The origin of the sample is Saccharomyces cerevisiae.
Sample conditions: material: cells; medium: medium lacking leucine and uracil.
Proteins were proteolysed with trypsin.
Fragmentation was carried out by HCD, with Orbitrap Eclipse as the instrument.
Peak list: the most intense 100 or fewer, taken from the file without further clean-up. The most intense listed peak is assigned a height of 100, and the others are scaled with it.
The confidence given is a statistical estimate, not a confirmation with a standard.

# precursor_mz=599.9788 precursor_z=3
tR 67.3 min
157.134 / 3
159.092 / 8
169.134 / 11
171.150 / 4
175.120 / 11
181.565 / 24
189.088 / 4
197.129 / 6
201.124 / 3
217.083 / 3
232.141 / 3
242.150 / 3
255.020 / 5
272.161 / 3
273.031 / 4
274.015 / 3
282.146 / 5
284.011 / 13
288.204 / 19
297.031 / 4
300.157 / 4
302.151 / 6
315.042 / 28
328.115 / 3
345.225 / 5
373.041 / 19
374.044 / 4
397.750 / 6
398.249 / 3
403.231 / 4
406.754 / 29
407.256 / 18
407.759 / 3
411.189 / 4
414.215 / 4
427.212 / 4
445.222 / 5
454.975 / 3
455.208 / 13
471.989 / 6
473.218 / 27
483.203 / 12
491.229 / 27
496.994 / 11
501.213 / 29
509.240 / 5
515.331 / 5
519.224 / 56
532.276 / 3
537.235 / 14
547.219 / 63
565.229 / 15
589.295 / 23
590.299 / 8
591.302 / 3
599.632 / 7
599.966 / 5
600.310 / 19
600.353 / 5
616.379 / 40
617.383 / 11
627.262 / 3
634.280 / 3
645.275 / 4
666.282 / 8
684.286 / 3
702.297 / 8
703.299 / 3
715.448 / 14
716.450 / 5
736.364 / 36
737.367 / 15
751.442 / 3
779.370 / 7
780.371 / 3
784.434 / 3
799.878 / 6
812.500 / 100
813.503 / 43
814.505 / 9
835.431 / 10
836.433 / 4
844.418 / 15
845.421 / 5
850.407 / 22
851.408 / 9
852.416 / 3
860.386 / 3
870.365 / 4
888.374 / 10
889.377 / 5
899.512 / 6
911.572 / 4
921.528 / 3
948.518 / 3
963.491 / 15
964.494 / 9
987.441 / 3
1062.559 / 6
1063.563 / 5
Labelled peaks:
- y1+, 175.120
- y2+, 288.204
- y3+, 403.231
- y4+, 532.276
- y5+, 589.295
- y6+, 736.364
- y7+, 835.431
- y8+, 948.518
- b5+, 666.282
- b6+, 779.370
- b7+, 850.407
- b8+, 963.491
- b9+, 1062.559
- y5+ isotope, 590.299
- y5+ 2nd isotope, 591.302
- y6+ isotope, 737.367
- b6+ isotope, 780.371
- y7+ isotope, 836.433
- b7+ isotope, 851.408
- b7+ 2nd isotope, 852.416
- b8+ isotope, 964.494
- b9+ isotope, 1063.563
Possible sequences:
1. DNK(ac)EHLAIVFGEDIR (almost certain, 98%)
Mods: acetylation on K3
Monoisotopic mass: 1796.9057 Da
Intensity explained: 20%
Taxon: Saccharomyces cerevisiae
Order not shown by the fragments: D1-H5